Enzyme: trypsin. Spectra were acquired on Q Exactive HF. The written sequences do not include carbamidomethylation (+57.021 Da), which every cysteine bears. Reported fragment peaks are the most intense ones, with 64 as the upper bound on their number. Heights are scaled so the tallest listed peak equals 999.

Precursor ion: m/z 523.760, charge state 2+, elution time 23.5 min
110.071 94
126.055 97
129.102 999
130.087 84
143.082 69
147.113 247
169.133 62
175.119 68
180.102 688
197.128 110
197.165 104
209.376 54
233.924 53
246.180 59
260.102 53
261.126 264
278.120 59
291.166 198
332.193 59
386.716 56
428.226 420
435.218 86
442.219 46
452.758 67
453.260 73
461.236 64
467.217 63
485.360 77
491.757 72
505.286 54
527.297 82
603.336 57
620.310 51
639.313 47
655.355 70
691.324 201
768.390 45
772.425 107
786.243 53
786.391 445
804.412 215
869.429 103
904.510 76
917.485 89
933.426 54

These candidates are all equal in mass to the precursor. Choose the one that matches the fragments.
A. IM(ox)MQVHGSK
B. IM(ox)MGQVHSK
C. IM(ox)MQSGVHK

IM(ox)MQVHGSK (A).

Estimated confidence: 0.99
Explained peaks:
y1-H2O 129.102
y7 786.391
y4 428.226
b2 261.126
y1 147.113
y3 291.166
b2-CH4SO 197.128
y8-CH4SO 869.429
H immonium 110.071
y8-CH4SO++ 435.218
y1-NH3 130.087
y5 527.297
p-CH4SO++ 491.757
y6 655.355
y8++ 467.217
y8 933.426
y7-H2O 768.390